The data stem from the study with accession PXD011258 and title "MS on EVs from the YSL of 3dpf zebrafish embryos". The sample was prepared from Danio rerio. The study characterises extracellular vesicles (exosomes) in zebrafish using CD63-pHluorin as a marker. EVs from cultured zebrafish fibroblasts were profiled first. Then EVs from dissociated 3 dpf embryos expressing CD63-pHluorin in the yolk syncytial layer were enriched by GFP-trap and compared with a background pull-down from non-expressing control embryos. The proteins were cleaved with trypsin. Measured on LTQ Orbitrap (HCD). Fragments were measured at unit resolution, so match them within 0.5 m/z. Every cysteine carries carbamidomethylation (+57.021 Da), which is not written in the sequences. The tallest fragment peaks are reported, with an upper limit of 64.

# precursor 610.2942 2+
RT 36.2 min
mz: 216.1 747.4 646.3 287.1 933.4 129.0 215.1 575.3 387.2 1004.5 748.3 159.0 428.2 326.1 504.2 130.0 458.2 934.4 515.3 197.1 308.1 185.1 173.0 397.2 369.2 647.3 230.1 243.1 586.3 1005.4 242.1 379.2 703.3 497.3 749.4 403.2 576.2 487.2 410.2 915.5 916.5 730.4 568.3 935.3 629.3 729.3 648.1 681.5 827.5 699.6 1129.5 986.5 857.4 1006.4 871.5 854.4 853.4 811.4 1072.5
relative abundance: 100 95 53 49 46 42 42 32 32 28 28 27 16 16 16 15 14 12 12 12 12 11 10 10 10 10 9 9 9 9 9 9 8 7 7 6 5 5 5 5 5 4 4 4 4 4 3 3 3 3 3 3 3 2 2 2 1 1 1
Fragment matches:
- 159.0: imm W
- 216.1: b2
- 287.1: b3
- 403.2: y3
- 458.2: y8-18^2+
- 487.2: y4-17
- 504.2: y4
- 575.3: y5
- 576.2: y5 M+1
- 629.3: y6-17
- 646.3: y6
- 647.3: y6 M+1
- 729.3: y7-18
- 730.4: y7-17
- 747.4: y7
- 748.3: y7 M+1
- 915.5: y8-18
- 933.4: y8
- 934.4: y8 M+1
- 986.5: y9-18
- 1004.5: y9
- 1005.4: y9 M+1
Possible identities:
  TNAWTAATNNR 0.99
PTMs: none
Chemical formula: C50H78N18O18
Precursor error: -0.2 ppm
Intensity explained: 61%
Protein: Milk fat globule EGF and factor V/VIII domain-containing b (mfge8b, A0A2R8QFX4)
Residues: 365-375
Organism: Danio rerio